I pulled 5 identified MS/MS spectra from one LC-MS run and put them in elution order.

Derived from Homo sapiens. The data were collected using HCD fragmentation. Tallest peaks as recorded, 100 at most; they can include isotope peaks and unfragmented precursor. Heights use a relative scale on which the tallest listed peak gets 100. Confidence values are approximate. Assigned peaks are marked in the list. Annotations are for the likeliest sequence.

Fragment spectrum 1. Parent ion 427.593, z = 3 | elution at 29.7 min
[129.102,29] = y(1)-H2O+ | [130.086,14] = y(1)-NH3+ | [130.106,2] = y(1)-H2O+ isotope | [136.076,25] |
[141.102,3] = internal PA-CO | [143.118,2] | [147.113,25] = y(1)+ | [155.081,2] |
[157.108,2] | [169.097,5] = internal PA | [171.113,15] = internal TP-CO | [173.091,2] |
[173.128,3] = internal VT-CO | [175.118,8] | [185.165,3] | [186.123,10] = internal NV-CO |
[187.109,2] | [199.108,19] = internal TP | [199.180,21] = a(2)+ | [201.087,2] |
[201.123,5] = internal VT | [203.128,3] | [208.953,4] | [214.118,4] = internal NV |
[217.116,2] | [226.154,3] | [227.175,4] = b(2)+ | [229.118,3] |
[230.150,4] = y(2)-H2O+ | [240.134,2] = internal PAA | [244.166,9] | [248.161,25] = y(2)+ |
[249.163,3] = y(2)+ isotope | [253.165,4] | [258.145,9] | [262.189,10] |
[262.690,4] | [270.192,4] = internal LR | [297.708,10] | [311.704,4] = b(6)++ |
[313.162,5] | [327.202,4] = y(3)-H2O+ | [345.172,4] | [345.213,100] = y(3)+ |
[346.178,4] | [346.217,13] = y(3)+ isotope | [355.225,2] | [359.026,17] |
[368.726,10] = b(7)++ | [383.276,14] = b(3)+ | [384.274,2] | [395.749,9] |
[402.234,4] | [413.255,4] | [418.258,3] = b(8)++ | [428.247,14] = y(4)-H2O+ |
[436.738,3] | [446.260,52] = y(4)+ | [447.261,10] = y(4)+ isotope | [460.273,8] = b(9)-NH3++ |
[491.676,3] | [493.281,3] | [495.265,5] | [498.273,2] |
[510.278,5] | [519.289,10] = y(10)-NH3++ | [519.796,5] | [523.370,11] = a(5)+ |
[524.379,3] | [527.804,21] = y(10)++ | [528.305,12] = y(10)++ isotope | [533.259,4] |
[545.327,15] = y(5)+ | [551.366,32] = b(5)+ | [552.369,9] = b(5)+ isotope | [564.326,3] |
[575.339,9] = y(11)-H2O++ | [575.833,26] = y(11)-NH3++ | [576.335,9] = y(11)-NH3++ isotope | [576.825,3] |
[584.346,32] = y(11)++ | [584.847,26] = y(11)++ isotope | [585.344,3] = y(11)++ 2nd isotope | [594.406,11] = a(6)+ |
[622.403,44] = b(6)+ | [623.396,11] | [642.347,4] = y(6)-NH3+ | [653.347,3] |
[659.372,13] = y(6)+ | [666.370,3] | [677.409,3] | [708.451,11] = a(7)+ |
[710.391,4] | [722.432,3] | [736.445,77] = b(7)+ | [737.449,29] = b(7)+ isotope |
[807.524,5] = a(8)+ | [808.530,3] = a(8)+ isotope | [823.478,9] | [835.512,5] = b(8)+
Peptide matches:
  LLRPAANVTPTK | very high
Mods: none; Stretches of unproven order: P4-A5

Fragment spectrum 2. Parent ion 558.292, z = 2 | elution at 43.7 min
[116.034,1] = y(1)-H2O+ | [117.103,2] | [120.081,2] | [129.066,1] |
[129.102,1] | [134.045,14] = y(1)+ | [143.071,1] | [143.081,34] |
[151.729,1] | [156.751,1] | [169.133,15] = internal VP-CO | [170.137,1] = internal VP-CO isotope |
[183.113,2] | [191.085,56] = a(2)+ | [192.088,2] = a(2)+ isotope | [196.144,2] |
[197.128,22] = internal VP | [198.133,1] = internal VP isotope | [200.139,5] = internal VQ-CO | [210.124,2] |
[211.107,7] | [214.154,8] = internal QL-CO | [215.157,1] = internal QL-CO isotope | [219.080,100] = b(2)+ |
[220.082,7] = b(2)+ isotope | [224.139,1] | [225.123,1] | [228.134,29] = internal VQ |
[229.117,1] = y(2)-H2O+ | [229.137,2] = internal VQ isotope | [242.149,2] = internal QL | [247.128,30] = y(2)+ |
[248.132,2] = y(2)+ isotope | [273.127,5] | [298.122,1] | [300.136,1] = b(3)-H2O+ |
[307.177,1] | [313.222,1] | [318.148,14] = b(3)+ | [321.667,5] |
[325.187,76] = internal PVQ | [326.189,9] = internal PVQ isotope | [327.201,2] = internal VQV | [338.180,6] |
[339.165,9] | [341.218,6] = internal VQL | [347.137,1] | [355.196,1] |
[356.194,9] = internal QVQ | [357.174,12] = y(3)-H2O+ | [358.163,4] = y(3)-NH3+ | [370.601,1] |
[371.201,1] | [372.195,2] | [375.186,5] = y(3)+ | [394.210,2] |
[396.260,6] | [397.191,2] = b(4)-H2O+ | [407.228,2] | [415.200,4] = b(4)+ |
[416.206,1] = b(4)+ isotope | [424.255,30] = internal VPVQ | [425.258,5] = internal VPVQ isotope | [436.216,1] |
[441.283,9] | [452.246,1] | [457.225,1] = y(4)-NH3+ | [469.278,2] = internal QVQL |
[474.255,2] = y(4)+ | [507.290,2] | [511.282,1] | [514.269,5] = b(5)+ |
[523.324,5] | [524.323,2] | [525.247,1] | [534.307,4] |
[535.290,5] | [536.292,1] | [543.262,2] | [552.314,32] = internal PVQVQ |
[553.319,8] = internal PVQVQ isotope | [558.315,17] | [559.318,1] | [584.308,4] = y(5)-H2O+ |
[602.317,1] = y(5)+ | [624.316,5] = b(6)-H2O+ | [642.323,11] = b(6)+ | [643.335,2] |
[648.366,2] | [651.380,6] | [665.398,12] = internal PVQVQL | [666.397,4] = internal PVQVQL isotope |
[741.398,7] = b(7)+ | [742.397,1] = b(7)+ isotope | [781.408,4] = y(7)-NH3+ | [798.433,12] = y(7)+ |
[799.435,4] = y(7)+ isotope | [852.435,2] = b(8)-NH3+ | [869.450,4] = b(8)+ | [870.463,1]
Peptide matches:
  SMVPVQVQLD | very high
Mods: none; Taxon: Homo sapiens; Stretches of unproven order: S1-M2

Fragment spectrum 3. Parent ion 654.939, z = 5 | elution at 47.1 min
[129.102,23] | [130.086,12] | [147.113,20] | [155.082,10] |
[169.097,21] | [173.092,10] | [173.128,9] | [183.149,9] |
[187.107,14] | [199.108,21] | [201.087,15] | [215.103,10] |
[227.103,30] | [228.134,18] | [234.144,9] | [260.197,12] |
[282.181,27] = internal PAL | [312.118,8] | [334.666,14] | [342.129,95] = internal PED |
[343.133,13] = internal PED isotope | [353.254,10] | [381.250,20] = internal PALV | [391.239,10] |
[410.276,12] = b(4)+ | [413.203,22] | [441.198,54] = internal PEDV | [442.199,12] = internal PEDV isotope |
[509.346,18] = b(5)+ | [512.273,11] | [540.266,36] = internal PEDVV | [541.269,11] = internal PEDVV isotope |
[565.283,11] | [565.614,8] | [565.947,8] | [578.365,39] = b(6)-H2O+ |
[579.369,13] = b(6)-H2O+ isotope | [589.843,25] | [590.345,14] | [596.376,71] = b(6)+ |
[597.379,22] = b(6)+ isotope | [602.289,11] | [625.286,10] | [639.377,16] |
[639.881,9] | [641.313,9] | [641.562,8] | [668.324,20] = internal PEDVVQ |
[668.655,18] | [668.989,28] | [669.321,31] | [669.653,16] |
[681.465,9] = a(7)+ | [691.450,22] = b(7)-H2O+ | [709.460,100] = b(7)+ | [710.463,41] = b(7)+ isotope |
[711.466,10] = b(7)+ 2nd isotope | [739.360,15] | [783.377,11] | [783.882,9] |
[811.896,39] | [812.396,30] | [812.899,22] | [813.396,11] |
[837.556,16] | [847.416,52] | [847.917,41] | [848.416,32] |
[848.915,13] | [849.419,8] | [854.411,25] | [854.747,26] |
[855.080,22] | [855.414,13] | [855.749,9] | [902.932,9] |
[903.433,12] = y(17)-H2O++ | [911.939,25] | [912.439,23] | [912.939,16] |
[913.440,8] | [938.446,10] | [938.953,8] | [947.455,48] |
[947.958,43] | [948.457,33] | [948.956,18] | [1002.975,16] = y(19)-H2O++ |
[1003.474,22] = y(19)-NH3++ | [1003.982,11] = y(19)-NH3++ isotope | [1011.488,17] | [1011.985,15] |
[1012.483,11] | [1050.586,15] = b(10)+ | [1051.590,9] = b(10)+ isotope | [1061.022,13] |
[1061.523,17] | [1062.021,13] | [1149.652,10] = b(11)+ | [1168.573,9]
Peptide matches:
  KPALVSIPEDVVQAEAGGMHTVC(+57.02)LSKSGQVY | high
Mods: carbamidomethylation on C23; Taxon: Homo sapiens; Stretches of unproven order: K1-L4, P8-D10, V12-Y31

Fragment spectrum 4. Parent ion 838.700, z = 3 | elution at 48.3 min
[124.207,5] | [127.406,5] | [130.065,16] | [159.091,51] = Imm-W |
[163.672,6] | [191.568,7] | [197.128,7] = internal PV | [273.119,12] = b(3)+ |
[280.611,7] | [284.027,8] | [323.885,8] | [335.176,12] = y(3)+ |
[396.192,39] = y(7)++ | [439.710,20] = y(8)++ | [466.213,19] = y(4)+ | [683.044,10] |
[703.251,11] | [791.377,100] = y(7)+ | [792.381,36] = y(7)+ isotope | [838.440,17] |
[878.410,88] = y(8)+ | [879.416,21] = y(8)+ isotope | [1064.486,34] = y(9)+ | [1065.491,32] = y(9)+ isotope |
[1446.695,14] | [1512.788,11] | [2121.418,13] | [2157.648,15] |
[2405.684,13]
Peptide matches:
  GTNYQLGTGQDEDAWSPVEMMGK | high
Mods: none; Taxon: Homo sapiens; Stretches of unproven order: G1-N3, Y4-A14, P17-E19, M21-K23

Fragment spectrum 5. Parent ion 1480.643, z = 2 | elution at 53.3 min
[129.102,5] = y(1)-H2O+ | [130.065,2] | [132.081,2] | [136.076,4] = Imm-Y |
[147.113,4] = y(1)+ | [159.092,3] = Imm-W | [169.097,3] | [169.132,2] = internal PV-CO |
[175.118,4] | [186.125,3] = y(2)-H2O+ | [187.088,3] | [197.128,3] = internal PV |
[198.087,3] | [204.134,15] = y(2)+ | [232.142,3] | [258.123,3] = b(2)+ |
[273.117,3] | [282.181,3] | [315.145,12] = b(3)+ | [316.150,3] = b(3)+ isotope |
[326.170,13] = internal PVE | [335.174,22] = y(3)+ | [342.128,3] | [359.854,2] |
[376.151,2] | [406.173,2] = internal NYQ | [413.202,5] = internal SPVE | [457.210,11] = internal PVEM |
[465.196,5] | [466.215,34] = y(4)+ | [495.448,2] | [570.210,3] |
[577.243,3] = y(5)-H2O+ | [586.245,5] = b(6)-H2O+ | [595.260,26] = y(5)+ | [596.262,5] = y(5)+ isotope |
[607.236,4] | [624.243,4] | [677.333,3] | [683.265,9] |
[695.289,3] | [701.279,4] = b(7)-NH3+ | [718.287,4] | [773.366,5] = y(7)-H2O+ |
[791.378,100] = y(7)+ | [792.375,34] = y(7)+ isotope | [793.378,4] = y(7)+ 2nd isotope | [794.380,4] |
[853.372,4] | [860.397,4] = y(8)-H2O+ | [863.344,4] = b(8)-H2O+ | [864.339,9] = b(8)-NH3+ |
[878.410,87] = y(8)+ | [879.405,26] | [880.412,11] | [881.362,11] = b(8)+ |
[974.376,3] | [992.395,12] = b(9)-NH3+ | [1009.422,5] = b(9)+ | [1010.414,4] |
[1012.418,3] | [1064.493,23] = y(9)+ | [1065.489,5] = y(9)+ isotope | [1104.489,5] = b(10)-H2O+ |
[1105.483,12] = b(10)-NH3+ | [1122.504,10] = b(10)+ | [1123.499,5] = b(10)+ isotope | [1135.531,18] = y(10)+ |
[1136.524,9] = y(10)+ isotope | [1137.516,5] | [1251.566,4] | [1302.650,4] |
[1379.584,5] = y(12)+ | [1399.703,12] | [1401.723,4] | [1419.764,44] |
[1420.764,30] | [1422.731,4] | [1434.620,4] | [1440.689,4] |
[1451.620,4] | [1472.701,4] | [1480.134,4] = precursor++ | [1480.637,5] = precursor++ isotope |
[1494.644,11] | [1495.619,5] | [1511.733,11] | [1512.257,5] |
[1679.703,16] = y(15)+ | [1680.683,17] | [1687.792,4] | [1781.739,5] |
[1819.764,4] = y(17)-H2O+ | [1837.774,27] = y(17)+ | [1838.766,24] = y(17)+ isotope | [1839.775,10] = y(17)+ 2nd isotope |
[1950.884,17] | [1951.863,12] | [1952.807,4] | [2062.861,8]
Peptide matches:
  AWGMGTNYQLGTGQDEDAWSPVEMMGK picked at isotope +1 | high
Mods: none; Taxon: Homo sapiens; Stretches of unproven order: A1-W2, M4-Y8, G11-T12, G13-D15, E16-D17, P21-V22